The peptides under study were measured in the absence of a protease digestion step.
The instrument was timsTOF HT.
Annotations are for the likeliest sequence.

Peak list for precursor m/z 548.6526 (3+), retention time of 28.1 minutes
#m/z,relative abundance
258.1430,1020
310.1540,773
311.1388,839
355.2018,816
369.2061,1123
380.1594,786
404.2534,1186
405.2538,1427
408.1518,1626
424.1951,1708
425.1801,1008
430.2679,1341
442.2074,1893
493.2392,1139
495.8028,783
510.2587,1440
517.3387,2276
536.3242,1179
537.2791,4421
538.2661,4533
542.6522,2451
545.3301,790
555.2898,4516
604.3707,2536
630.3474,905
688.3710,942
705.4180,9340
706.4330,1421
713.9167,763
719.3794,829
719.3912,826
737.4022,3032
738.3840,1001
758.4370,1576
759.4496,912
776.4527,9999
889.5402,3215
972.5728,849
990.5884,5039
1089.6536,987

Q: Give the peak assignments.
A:
- 404.25: y3 +KEK
- 517.34: y4 +I
- 604.37: y5 +S
- 705.42: y6 +T
- 776.45: y7 +A
- 889.54: y8 +L
- 990.59: y9 +T
- 495.80: y9^2+
- 1089.65: y10 +V
- 545.33: y10^2+
- 758.44: y14^2+
- 442.21: b4
- 555.29: b5 +I
- 258.14: y2-H2O
- 972.57: y9-H2O
- 536.32: y10-H2O^2+
- 713.92: y13-H2O^2+
- 310.15: b3-H2O
- 311.14: b3-NH3
- 424.20: b4-H2O
- 425.18: b4-NH3
- 537.28: b5-H2O
- 538.27: b5-NH3
- 737.40: b7-H2O
- 738.38: b7-NH3
- 542.65: precursor-H2O^3+
- 430.27: int. TSIK

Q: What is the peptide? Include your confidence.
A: QAQNIVTLATSIKEK [almost certain, 99%]